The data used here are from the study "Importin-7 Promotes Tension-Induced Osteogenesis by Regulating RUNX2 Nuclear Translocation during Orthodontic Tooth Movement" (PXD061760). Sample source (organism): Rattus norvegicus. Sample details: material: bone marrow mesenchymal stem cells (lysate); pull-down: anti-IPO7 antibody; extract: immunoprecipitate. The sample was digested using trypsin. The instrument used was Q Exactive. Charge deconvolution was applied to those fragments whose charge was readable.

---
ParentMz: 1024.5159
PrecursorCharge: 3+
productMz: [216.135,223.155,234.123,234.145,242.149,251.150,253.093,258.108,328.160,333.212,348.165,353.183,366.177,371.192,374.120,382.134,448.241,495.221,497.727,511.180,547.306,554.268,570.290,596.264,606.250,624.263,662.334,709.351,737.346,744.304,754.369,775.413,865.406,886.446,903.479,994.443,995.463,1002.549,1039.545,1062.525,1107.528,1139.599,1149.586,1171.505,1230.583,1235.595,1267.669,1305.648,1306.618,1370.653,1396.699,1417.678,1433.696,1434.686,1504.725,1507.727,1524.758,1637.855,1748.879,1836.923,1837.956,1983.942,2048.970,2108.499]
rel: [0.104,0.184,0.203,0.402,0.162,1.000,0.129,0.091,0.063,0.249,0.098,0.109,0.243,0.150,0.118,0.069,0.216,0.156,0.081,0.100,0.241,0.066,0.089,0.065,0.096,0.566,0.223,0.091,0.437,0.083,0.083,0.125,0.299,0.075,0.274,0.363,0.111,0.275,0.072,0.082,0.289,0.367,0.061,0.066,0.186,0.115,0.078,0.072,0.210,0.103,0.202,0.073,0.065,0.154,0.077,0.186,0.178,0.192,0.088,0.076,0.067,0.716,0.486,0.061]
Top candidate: LHDEEIQELQAQIQEQHVQIDVDVSK, near certain
Mods: none
Monoisotopic mass: 3070.5207 Da
Intensity explained: 79%
Bonds covered: 23 of 25
Protein's organism: Rattus norvegicus
Precursor neutral mass: 3070.526 Da
Stretches of unproven order: L1-H2, S25-K26
Fragment matches: y2-H2O+ 216.14, a2+ 223.16, y2+ 234.15, int IQ 242.15, b2+ 251.15, int HD 253.09, int QE 258.11, int QAQ 328.16, y3+ 333.21, b3-H2O+ 348.17, int EIQ-H2O 353.18, b3+ 366.18, int EIQ 371.19, int DEE 374.12, int HDE 382.13, y4+ 448.24, b4+ 495.22, b8++ 497.73, int HDEE 511.18, y5+ 547.31, b9++ 554.27, a5+ 596.26, b5-H2O+ 606.25, b5+ 624.26, y6+ 662.33, a6+ 709.35, b6+ 737.35, y13-NH3++ 754.37, y7+ 775.41, b7+ 865.41, y8-NH3+ 886.45, y8+ 903.48, b8+ 994.44, y9+ 1002.55, y18++ 1039.55, b9+ 1107.53, y10+ 1139.60, b10+ 1235.60, y11+ 1267.67, b11+ 1306.62, y12+ 1396.70, b12-NH3+ 1417.68, b12+ 1434.69, y13-NH3+ 1507.73, y13+ 1524.76, y14+ 1637.86, y15-NH3+ 1748.88, y16+ 1836.92